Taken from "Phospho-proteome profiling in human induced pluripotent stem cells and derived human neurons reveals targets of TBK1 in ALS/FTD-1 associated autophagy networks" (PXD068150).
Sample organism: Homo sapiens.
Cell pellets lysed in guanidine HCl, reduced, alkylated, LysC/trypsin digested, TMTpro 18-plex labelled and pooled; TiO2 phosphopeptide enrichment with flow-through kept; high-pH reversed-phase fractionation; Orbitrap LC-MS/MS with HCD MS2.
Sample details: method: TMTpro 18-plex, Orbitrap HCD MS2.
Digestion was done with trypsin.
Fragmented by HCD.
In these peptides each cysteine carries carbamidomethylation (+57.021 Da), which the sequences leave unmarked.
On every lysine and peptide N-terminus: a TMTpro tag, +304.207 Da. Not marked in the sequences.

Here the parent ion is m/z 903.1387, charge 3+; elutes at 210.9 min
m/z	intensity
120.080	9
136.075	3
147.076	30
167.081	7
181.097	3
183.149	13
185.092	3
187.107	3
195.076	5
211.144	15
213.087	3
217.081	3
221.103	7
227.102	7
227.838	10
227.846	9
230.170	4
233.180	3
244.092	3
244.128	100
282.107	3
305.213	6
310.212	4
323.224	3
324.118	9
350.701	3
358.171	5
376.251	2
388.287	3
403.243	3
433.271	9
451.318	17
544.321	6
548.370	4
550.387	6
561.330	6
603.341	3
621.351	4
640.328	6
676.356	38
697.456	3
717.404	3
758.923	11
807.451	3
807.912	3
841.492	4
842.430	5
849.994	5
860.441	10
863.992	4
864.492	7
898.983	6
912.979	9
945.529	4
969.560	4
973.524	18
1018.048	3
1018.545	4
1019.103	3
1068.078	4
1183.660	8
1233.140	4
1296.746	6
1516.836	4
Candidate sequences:
1. QQDPSLPLLHT[+79.9663]PIPLVSENPQ (0.99)
Chemical formula: C112[13C]7H193N28[15N]2O39P
Bond coverage: 14 of 20
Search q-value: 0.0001
From protein: Homeobox protein TGIF2 (TGIF2, Q9GZN2)
Observed mass: 2706.394 Da
Residues the ladder does not order: P4-S5, P7-L8, P12-I13, P14-L15, V16-E18
Peak assignments: 147.076 y1+ | 244.128 y2+ | 358.171 y3+ | 433.271 b1+ | 561.330 b2+ | 676.356 b3+ | 860.441 b5+ | 973.524 b6+ | 1183.660 b8+ | 1296.746 b9+ | 717.404 b10++ | 807.912 b11++ | 912.979 b13++ | 1018.048 b15++ | 227.102 y2-NH3+ | 842.430 b5-H2O+ | 1516.836 b11-H3PO4+ | 758.923 b11-H3PO4++ | 807.451 b12-H3PO4++ | 863.992 b13-H3PO4++ | 945.529 a6+ | 167.081 int(PS-H2O) | 183.149 int(LP-CO) | 185.092 int(PS) | 187.107 int(VS) | 211.144 int(LP) | 213.087 int(DP) | 217.081 int(SE) | 244.092 int(QD) | 310.212 int(PLV) | 640.328 int(PLVSEN) | 305.213 intact tag | 864.492 b13-H3PO4++ isotope | 1018.545 b15++ isotope